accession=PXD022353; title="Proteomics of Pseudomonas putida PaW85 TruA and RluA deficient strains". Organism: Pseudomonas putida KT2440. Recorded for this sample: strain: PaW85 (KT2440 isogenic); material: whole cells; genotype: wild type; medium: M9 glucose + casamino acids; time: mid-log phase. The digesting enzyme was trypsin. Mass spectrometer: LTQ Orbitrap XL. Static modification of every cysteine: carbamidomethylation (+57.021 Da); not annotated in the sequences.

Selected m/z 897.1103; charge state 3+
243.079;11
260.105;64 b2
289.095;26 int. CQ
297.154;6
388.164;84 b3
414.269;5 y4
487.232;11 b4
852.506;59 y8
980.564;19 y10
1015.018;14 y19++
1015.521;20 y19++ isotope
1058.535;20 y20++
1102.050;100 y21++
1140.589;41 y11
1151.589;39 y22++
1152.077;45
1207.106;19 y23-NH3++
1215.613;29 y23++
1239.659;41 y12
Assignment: VCQVSSGQETFQVVCGAPNARPGIK (confidence 90%)
Modified residues: only the fixed ones
Calculated mass: 2688.3112 Da
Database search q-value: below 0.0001
Taxon: Pseudomonas putida
Precursor neutral mass: 2688.309 Da
Order not shown by the fragments: V1-C2, G7-V13, G16-A17, P18-R21, P22-K25